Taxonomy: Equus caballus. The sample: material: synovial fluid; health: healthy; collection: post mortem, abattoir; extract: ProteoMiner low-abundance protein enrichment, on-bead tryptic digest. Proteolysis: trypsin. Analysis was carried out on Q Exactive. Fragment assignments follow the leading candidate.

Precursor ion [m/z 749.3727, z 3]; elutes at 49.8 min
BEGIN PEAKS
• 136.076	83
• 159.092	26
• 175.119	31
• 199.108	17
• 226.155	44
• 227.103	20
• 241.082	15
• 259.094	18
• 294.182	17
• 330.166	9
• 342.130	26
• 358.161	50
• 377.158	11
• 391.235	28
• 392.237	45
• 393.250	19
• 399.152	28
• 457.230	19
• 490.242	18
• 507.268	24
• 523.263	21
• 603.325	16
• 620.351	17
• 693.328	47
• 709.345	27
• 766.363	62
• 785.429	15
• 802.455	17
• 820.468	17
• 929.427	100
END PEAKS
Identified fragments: 929.427 [y7], 136.076 [Y immonium], 766.363 [y6], 175.119 [y1], 399.152 [PEDG internal], 709.345 [y5], 342.130 [PED internal], 159.092 [W immonium], 507.268 [b5], 523.263 [y4], 227.103 [PE internal], 490.242 [b5-NH3], 820.468 [b8], 199.108 [TP internal], 802.455 [b8-H2O], 620.351 [b6], 603.325 [b6-NH3], 377.158 [b4-NH3]
Rank 1: QGAHIIVTPEDGVYGWNFSR (confidence 90%)
Modifications: none
Monoisotopic mass: 2245.0916 Da
Intensity explained: 63%
Source protein: Pantetheinase (VNN1, F6Z129)
Protein positions: 71-90
Species: Equus caballus